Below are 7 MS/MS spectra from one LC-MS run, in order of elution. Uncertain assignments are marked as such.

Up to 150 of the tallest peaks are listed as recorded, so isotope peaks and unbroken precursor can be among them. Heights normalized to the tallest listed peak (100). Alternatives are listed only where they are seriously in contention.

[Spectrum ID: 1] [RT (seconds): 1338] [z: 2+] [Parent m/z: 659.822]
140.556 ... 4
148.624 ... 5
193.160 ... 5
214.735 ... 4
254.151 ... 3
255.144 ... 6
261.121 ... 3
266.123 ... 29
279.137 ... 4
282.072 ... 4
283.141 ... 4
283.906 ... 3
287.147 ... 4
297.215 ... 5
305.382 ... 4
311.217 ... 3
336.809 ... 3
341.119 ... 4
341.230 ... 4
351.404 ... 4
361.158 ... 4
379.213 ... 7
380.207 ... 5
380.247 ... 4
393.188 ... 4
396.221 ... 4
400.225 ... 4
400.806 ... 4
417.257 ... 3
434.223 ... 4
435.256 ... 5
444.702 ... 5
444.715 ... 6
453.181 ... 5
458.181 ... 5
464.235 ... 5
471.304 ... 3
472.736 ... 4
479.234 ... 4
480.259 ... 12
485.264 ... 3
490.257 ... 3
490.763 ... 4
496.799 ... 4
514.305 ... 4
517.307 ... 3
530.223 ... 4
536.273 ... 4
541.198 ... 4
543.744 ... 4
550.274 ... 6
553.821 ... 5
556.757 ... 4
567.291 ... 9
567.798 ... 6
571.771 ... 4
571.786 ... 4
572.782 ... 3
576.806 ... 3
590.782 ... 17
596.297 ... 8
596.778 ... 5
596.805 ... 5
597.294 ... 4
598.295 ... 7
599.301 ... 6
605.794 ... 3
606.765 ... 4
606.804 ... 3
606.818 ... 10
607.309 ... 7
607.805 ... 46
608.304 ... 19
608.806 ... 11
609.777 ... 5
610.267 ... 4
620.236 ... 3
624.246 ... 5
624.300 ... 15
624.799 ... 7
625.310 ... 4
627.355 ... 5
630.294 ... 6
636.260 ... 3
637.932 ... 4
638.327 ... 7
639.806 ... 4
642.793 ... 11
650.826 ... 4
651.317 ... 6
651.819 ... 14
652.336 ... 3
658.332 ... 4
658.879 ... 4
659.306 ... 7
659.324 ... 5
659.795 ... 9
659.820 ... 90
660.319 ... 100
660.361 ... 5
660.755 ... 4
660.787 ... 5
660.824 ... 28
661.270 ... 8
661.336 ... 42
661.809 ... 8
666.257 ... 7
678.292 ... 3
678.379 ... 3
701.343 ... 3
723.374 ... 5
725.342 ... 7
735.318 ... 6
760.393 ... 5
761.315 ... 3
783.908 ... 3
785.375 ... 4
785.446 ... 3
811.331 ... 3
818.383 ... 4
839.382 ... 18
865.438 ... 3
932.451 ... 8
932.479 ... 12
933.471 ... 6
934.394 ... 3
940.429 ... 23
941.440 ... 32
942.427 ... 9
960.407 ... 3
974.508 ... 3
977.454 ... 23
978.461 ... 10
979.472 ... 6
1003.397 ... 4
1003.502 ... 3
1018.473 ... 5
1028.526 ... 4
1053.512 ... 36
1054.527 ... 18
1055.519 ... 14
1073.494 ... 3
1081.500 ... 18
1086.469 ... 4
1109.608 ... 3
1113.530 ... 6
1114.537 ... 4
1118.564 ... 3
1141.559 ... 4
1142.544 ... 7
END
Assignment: AH[Carbamidomethyl]LTNQYMQR
Probability correct: 45%
Lower-ranked matches: [Carbamidomethyl]-AHLTNQYMQR (prob. 15%)
Annotated peaks (first sequence): b(2) (266.123); b(3) (379.213); y(3) (434.223); b(4) (480.259); y(9)^2+ (624.300); y(9)^2+ isotope (624.799); parent-H2O^2+ (650.826); parent-NH3^2+ (651.317); parent^2+ (659.820); parent^2+ isotope (660.319); y(5) (725.342); y(6) (839.382); y(7) (940.429); y(8) (1053.512)

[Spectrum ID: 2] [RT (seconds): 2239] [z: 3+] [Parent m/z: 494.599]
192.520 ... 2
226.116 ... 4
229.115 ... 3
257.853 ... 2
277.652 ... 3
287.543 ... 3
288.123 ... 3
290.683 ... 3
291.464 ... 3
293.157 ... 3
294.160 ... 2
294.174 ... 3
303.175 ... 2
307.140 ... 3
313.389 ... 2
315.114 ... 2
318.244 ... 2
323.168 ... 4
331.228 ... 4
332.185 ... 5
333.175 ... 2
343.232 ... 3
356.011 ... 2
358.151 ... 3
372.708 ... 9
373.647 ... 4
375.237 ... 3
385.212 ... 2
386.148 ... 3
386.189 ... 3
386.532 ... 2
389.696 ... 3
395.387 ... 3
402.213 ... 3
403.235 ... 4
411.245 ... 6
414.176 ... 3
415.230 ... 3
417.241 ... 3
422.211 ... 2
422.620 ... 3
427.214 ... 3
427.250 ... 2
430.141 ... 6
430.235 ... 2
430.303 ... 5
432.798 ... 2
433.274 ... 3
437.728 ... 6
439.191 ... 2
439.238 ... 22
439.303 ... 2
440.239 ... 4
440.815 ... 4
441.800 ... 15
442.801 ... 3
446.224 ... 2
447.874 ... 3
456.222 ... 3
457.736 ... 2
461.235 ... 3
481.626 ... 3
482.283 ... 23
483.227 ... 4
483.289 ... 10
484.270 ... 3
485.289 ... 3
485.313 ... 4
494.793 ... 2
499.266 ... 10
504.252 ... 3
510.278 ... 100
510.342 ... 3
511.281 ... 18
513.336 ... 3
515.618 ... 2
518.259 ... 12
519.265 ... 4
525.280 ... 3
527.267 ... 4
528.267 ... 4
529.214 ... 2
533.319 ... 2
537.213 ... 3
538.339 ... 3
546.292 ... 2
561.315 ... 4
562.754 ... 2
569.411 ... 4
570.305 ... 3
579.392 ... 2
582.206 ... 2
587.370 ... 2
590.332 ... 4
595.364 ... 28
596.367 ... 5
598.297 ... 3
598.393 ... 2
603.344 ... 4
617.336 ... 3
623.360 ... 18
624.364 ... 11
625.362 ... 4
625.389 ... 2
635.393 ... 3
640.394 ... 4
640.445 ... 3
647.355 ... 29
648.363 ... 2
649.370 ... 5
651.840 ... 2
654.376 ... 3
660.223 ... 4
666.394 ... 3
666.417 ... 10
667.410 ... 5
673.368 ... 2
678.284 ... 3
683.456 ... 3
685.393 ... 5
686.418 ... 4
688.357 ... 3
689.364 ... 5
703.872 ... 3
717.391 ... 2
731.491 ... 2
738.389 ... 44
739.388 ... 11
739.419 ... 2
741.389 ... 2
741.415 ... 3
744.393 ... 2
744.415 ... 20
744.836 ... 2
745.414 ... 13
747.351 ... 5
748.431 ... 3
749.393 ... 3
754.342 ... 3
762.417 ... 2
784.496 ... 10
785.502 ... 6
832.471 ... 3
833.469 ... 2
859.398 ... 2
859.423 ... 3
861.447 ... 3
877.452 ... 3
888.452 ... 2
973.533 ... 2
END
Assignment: [Carbamidomethyl]-RPGAALDPGC[Carbamidomethyl]VLAK
Probability correct: 70%
Annotated peaks: PGA internal (226.116); b(6)-H2O^2+ (303.175); PGC[Carbamidomethyl] internal (315.114); y(3) (331.228); y(7)^2+ (372.708); a(4) (411.245); b(4)-NH3 (422.211); DPGC[Carbamidomethyl] internal (430.141); y(4) (430.303); b(9)-H2O^2+ (437.728); b(4) (439.238); b(4) isotope (440.239); a(5) (482.283); a(5) isotope (483.289); b(5) (510.278); b(5) isotope (511.281); PGC[Carbamidomethyl]VL internal (527.267); y(5) (590.332); a(6) (595.364); a(6) isotope (596.367); PGC[Carbamidomethyl]VLA internal (598.297); b(6) (623.360); b(6) isotope (624.364); b(6) 2nd isotope (625.362); y(6) (647.355); y(6) isotope (648.363); b(7) (738.389); b(7) isotope (739.388); y(7) (744.415); y(7) isotope (745.414); y(8) (859.423)

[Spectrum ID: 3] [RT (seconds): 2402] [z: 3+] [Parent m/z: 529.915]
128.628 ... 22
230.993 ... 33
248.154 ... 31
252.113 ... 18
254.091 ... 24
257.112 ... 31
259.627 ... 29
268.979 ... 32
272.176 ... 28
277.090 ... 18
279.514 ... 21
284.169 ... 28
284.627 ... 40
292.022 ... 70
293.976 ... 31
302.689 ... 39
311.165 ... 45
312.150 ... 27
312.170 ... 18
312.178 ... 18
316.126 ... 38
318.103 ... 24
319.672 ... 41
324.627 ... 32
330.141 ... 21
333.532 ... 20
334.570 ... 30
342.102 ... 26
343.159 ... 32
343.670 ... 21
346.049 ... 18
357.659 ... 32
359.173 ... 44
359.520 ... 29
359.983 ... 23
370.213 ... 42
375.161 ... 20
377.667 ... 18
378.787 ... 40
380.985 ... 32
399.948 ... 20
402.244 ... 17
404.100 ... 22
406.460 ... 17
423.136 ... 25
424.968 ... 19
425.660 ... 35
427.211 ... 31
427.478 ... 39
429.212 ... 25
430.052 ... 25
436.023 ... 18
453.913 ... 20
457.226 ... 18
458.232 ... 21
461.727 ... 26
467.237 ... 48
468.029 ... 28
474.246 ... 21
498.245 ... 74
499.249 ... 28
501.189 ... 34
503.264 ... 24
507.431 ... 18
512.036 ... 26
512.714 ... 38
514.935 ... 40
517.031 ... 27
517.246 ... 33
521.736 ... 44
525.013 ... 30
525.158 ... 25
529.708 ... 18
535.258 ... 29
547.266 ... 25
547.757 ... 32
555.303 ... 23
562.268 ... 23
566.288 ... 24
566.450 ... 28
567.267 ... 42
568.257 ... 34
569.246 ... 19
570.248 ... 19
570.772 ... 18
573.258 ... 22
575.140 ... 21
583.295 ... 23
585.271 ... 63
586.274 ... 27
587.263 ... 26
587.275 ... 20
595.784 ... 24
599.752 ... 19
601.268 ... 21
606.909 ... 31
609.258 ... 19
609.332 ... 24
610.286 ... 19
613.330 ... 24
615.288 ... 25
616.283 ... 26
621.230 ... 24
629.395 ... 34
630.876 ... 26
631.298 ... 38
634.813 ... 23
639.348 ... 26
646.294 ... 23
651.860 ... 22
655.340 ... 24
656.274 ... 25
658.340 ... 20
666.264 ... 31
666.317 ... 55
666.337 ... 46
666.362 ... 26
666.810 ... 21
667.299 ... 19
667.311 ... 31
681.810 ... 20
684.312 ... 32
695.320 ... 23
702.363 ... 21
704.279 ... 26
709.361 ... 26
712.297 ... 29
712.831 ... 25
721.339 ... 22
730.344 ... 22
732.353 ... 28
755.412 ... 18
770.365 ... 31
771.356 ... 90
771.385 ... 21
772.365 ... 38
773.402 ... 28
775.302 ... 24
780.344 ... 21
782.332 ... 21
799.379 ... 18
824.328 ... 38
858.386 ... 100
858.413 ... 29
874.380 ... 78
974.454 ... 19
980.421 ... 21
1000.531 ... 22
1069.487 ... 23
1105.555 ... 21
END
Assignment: [Carbamidomethyl]-AQIM[Oxidation]NVSWSADHR
Probability correct: 75%
Annotated peaks: y(5)-NH3^2+ (284.627); y(2) (312.178); b(3) (370.213); y(6)-NH3^2+ (377.667); y(3) (427.211); y(4) (498.245); y(4) isotope (499.249); b(4) (517.246); y(5)-H2O (567.267); y(5)-NH3 (568.257); y(5) (585.271); y(5) isotope (586.274); y(5) 2nd isotope (587.275); y(10)-NH3^2+ (601.268); b(5) (631.298); y(11)^2+ (666.317); b(6)-CH4SO (666.362); a(6) (702.363); y(12)-H2O^2+ (721.339); b(6) (730.344); y(6) (771.356); y(6) isotope (772.365); b(7)-H2O (799.379); y(7) (858.386)

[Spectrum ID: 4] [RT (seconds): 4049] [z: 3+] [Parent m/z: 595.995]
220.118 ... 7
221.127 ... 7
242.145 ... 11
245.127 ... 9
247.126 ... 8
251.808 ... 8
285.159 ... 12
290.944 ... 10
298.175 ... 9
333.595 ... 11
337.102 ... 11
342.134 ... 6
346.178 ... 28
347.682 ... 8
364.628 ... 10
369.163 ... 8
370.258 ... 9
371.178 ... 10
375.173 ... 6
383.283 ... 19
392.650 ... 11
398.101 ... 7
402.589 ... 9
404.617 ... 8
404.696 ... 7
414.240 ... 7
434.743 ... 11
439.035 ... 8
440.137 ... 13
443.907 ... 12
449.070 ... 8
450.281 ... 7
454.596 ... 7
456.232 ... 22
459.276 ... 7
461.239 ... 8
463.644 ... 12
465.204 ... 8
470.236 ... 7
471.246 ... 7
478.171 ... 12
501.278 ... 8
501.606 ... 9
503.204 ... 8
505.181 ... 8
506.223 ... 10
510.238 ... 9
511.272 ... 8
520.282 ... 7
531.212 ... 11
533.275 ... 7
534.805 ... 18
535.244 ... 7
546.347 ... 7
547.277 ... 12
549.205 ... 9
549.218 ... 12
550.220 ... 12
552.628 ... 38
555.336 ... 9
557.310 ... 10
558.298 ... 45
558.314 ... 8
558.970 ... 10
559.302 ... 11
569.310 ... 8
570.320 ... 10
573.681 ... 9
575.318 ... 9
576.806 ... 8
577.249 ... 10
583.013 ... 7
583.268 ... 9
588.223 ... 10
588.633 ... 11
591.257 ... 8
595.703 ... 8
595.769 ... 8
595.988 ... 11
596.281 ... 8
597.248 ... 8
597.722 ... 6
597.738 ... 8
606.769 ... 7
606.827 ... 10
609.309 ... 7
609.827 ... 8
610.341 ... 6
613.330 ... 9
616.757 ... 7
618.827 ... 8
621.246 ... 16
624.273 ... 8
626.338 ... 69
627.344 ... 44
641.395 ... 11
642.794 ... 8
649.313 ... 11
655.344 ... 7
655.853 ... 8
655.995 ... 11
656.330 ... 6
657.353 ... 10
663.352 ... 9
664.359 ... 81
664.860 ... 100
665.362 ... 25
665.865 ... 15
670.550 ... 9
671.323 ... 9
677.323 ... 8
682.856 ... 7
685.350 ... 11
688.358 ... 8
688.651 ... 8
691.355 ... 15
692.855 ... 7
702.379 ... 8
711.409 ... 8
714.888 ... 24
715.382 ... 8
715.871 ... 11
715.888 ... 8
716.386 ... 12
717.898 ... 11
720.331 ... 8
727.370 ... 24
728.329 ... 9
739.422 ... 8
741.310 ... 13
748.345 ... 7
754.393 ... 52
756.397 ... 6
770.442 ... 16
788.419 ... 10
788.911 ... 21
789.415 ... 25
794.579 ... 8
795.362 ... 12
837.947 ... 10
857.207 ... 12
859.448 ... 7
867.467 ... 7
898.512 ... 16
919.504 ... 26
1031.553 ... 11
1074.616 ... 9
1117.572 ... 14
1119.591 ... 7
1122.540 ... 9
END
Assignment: LPFTPLSYIQGLSH[Carbamidomethyl]R
Probability correct: 70%
Annotated peaks: y(4)^2+ (285.159); PLS internal (298.175); PFT internal (346.178); y(3) (456.232); PLSY internal (461.239); y(14)^3+ (558.298); y(4) (569.310); y(10)-H2O^2+ (606.827); y(5)-NH3 (609.309); y(5) (626.338); y(5) isotope (627.344); y(11)-H2O^2+ (655.344); y(11)-NH3^2+ (655.853); y(11)^2+ (664.359); y(11)^2+ isotope (664.860); y(11)^2+ 2nd isotope (665.362); y(11)^2+ 3rd isotope (665.865); PLSYIQ internal (702.379); y(12)^2+ (714.888); y(6) (754.393); y(13)^2+ (788.419); y(7) (867.467); b(8) (919.504); y(9) (1117.572)

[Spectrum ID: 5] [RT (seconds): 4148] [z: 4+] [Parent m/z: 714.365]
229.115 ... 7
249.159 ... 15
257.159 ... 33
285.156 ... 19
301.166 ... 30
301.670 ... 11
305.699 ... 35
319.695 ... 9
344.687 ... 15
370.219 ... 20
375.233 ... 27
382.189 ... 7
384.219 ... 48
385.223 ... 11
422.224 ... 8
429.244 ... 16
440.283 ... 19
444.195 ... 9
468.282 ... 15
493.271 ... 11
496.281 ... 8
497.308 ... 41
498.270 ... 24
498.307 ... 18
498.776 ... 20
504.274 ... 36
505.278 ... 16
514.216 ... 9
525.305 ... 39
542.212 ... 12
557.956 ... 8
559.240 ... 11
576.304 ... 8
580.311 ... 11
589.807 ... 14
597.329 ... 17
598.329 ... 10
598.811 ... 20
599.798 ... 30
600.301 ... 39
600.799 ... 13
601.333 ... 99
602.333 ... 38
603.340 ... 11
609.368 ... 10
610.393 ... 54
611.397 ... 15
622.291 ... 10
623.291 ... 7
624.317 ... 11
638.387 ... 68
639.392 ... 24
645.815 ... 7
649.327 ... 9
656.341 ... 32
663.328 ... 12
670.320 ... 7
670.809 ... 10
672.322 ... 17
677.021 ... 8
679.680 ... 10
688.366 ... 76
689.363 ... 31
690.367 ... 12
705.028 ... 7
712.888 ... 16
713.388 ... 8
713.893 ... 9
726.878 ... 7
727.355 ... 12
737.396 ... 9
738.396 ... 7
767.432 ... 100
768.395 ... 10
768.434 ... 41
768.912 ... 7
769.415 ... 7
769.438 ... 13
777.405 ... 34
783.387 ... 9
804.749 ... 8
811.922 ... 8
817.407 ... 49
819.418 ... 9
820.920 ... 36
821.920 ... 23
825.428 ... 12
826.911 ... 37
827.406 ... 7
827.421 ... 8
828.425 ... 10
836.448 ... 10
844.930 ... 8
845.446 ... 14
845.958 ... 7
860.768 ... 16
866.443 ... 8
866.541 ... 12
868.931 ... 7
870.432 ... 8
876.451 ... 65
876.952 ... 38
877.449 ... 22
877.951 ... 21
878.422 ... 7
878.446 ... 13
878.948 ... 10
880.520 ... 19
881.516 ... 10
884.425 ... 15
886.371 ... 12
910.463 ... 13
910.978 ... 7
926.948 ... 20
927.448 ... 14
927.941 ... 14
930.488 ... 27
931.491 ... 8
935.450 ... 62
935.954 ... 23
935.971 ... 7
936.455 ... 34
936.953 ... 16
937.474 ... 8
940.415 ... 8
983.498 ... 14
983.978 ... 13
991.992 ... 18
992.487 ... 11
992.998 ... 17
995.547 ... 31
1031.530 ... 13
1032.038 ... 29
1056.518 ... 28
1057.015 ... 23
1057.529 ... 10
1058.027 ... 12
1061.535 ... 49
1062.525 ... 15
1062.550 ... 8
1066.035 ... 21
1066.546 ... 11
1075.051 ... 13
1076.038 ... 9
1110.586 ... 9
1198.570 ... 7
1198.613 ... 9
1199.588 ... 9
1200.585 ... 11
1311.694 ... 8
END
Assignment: VPGVTAIELDEDTGTFRIYGESADAVK at M+1
Probability correct: 60%
Annotated peaks: a(6) (497.308); a(6) isotope (498.307); b(6) (525.305); a(7) (610.393); a(7) isotope (611.397); b(7) (638.387); b(7) isotope (639.392); b(8) (767.432); b(8) isotope (768.434); b(8) 2nd isotope (769.438); b(9) (880.520); b(9) isotope (881.516); b(10) (995.547); y(22)^2+ (1200.585)

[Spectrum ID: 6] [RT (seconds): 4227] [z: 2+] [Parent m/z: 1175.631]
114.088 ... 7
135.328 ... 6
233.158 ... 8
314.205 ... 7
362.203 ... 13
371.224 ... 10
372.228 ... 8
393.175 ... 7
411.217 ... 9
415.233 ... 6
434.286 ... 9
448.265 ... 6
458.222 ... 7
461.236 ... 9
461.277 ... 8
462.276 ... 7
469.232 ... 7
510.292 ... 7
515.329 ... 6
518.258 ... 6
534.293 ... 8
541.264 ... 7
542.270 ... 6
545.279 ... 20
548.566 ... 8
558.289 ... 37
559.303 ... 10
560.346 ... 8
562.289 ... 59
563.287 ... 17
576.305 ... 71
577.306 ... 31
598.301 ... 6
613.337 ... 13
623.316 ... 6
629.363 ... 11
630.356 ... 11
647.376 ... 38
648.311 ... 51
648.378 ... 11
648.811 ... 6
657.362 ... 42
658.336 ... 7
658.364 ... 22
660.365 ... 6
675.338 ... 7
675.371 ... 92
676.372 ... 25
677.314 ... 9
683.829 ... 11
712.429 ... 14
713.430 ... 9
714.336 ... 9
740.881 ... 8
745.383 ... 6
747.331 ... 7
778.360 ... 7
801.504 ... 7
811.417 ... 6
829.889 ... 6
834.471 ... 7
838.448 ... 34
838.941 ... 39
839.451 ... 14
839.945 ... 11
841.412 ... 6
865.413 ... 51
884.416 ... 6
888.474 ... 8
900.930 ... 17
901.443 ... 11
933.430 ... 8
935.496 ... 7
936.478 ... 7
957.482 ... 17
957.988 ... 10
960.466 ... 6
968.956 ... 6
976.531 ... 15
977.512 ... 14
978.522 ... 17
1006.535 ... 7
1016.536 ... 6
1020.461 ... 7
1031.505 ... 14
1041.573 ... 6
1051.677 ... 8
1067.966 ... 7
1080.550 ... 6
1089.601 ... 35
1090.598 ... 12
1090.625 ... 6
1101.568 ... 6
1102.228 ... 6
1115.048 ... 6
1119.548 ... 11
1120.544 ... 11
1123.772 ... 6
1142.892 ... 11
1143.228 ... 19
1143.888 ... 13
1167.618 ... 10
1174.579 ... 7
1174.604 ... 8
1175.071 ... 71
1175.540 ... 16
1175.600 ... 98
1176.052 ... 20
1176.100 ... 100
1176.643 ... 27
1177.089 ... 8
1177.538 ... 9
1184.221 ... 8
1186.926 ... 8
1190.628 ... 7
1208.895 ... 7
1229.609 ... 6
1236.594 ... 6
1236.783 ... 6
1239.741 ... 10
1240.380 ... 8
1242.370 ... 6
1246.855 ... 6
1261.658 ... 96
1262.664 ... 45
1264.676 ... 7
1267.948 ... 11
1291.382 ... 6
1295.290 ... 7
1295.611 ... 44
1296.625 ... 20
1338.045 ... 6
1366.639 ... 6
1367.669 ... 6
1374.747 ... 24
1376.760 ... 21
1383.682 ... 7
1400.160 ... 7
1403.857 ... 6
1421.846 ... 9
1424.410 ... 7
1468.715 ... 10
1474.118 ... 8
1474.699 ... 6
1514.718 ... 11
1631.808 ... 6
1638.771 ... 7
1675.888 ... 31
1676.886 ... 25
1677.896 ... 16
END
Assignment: ITFVDVPGFLPGTAQEYGGIIR
Probability correct: 90%
Calculated mass: 2349.2369 Da; Backbone bonds with an ion: 8 of 21; Residues whose order the peaks leave open: I1-V4, P7-F9, P11-T13, Q15-Y17, G18-R22
Annotated peaks: PGFL internal (415.233); b(4) (461.277); y(5) (515.329); b(5)-H2O (558.289); b(5) (576.305); b(5) isotope (577.306); a(6) (647.376); a(6) isotope (648.378); b(6)-H2O (657.362); b(6)-H2O isotope (658.364); b(6) (675.371); b(6) isotope (676.372); y(16)^2+ (838.448); y(8) (935.496); y(9) (1006.535); b(10) (1089.601); b(10) isotope (1090.598); y(12) (1261.658); y(12) isotope (1262.664); y(13) (1374.747); y(16) (1675.888); y(16) isotope (1676.886); y(16) 2nd isotope (1677.896)

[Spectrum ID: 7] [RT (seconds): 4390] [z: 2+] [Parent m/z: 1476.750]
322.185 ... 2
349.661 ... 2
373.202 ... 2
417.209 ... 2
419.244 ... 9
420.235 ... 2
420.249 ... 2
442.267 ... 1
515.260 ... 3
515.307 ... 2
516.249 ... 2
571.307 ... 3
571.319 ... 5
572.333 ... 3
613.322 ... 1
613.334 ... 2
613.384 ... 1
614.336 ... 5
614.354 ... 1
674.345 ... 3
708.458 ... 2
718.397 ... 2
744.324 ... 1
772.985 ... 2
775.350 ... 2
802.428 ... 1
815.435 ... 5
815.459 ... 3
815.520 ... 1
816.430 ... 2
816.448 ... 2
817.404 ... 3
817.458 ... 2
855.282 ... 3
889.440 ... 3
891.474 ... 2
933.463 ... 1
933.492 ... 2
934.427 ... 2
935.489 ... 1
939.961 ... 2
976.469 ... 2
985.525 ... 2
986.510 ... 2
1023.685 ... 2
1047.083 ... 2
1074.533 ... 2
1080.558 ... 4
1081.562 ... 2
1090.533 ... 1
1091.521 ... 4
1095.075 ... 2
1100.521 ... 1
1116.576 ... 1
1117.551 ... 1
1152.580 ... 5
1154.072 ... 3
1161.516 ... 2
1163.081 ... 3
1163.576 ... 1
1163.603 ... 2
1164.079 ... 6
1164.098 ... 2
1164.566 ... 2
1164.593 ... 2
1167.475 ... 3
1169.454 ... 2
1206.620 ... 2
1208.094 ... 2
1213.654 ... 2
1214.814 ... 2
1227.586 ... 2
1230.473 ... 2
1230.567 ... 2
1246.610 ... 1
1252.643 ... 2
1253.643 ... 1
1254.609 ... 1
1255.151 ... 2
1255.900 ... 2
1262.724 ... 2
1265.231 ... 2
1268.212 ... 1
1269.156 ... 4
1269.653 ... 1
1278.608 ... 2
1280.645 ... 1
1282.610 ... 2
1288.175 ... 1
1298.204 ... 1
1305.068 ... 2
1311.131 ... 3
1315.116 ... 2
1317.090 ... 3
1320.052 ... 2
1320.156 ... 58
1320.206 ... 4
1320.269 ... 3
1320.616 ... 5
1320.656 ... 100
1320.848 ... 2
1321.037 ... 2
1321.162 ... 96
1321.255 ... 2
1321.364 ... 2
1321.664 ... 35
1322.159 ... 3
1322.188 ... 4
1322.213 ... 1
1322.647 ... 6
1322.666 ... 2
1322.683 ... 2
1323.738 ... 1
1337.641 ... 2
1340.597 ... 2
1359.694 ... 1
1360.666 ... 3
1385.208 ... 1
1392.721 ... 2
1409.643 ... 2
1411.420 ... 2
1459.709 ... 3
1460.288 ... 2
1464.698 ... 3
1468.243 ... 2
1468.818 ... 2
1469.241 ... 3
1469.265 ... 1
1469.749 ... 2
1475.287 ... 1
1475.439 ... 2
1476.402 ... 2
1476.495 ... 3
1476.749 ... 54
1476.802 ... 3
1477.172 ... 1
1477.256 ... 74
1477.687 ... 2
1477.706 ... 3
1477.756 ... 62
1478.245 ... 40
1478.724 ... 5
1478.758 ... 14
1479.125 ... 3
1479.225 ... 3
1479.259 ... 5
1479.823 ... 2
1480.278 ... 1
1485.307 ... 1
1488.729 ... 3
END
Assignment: [Carbamidomethyl]-VPYPVFESNPEFLYVEGLPEGIPFR
Probability correct: 40%
Annotated peaks: y(2) (322.185); b(3) (417.209); y(3) (419.244); y(3) isotope (420.249); b(5) (613.334); y(6) (718.397); y(7) (815.435); b(7) (889.440); b(8) (976.469); y(9) (985.525); b(9) (1090.533); y(11) (1213.654); y(12)-NH3 (1359.694); parent-NH3^2+ (1468.243)

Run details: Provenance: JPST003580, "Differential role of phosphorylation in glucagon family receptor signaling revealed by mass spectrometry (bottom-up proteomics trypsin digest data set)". The specimen is from Homo sapiens. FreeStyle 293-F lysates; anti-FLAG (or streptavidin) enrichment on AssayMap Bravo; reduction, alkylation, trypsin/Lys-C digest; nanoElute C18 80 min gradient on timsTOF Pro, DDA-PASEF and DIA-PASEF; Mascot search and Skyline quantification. Recorded for this sample: strain: FreeStyle 293-F; material: cells; treatment: biotinylated GCGR agonist; dose: 1 µM; time: 10 min. Peptides were generated by digestion with trypsin.